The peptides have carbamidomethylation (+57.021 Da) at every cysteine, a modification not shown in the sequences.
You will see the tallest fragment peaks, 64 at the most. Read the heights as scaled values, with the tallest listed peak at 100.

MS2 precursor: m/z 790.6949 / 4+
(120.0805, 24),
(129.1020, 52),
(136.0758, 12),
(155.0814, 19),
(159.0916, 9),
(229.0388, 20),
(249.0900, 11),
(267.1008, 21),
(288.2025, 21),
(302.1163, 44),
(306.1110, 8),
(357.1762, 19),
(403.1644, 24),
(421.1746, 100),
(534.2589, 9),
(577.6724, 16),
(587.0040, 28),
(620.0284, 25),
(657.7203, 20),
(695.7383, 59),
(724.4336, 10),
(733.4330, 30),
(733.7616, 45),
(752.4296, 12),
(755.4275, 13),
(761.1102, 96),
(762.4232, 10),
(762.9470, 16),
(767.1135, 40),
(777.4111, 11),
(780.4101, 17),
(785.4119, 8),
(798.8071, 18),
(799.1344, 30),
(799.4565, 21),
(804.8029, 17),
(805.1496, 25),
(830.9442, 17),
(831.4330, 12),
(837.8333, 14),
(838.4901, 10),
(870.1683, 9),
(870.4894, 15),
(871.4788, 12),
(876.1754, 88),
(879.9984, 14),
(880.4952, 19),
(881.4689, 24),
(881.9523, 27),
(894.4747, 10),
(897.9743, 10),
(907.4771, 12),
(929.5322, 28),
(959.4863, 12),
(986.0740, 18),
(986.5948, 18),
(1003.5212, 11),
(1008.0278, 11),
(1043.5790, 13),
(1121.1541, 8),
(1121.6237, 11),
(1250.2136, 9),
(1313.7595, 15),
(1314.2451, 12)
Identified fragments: 421.1746 -> y4, 876.1754 -> b24^3, 695.7383 -> b19^3, 733.7616 -> b20^3 M+1, 302.1163 -> int. PGM[+15.9949], 767.1135 -> b21^3, 733.4330 -> b20^3, 929.5322 -> b17^2, 587.0040 -> b16^3, 620.0284 -> b17^3, 403.1644 -> y4-H2O, 267.1008 -> y2, 657.7203 -> b18^3, 155.0814 -> int. PG, 880.4952 -> b16^2 M+1, 357.1762 -> y4-CH4SO, 986.0740 -> b18^2, 804.8029 -> b22^3, 762.9470 -> b14^2, 1313.7595 -> b24^2, 879.9984 -> b16^2, 837.8333 -> b23^3, 136.0758 -> imm Y, 871.4788 -> b16-NH3^2, 249.0900 -> y2-H2O, 534.2589 -> y5, 306.1110 -> y3-H2O
Sequence: KGISPVPINLRVYSPHVLNLTLVDLPGM[+15.9949]T (90%)
Mods: oxidation on M28 | Monoisotopic mass: 3158.7526 Da | Precursor error: -0.7 ppm | Intensity explained: 53% | Backbone bonds with an ion: 12 of 28 | Protein: Dynamin-1 (DNM1, Q05193) | Species: Homo sapiens | Observed mass: 3158.750 Da

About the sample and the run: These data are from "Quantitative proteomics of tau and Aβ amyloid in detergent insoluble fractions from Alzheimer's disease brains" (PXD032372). Sample from Homo sapiens. Conditions of this sample: material: frontal cortex; clinical group: Alzheimer's disease. The proteins underwent Lys-N digestion. Note that the data were acquired on Orbitrap Eclipse with HCD fragmentation.